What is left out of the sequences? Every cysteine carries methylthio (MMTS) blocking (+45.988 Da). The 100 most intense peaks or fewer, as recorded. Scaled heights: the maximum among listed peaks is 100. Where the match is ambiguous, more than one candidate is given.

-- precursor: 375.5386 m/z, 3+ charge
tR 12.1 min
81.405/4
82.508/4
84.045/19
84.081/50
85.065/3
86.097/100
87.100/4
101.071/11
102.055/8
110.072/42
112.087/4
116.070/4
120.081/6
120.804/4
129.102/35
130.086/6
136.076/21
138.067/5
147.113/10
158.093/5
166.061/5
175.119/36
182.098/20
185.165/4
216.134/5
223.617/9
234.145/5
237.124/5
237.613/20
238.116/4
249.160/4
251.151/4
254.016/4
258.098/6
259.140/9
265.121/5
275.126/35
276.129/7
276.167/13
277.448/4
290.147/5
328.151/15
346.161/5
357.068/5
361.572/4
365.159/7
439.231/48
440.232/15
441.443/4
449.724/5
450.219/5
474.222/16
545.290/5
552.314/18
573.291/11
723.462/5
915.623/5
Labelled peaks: 175.119 y1 +R, 276.167 y2 +T, 439.231 y3 +Y, 552.314 y4 +I, 275.126 b2 +HH, 138.067 b2++, 346.161 b3 +A, 474.222 b4 +Q, 237.613 b4++, 573.291 b5 +V, 158.093 y1-NH3, 259.140 y2-NH3, 328.151 b3-H2O, 237.124 internal-YT-CO, 265.121 internal-YT, 84.045 immonium Q-NH3, 86.097 immonium L/I, 101.071 immonium Q, 110.072 immonium H, 112.087 immonium R-NH3, 136.076 immonium Y, 87.100 immonium L/I isotope, 238.116 b4++ isotope, 276.129 b2 isotope, 440.232 y3 isotope
First choice: HHAQVIYTR
Match confidence: 99%
Not ruled out: nothing close
Mods: none | Molecular formula: C50H77N17O13 | Precursor mass error: +4.7 ppm | Intensity explained: 65% | Bonds covered: 7 of 8 | Protein: 40S ribosomal protein S25 (LOC103524482, Q0PXX7) | Protein's organism: Diaphorina citri | Measured neutral mass: 1123.594 Da | Residues the ladder does not order: none

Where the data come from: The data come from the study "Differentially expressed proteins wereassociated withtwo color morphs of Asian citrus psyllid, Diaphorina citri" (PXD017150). Source species: Diaphorina citri. Digestion was done with trypsin. Acquisition was done on Q Exactive.